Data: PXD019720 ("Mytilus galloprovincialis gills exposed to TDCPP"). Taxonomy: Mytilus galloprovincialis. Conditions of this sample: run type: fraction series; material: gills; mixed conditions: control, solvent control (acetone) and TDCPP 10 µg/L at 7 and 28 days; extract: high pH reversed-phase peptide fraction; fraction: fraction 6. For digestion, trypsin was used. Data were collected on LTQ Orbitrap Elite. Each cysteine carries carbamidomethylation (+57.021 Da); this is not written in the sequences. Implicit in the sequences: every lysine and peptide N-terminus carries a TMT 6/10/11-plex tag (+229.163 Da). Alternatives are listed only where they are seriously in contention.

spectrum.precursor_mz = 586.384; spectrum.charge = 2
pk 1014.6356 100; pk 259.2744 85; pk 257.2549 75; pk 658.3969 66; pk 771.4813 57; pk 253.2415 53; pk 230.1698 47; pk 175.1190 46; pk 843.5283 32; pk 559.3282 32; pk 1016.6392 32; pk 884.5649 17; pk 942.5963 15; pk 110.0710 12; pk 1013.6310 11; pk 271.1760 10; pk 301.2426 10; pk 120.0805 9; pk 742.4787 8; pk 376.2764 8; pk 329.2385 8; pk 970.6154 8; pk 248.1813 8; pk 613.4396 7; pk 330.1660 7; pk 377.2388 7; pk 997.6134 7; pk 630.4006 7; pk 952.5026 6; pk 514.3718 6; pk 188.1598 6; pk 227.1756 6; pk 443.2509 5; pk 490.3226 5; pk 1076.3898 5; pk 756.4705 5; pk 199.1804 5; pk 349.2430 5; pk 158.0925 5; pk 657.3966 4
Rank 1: VTEVILIR
Reliability: 99%
Modifications: only the fixed ones; Molecular formula: C51[13C]4H99N12[15N]O14; Calculated monoisotopic mass: 1170.7539 Da; Matched intensity: 44%; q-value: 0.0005; Observed mass: 1170.753 Da; Order taken from the database: none
Peak labels: 158.0925 = y1-NH3, 175.1190 = y1, 230.1698 = whole tag, 271.1760 = y2-NH3, 301.2426 = a1, 329.2385 = b1, 330.1660 = int. TEV, 443.2509 = int. TEVI, 514.3718 = y4, 559.3282 = b3, 613.4396 = y5, 630.4006 = a4, 658.3969 = b4, 742.4787 = y6, 771.4813 = b5, 843.5283 = y7, 884.5649 = b6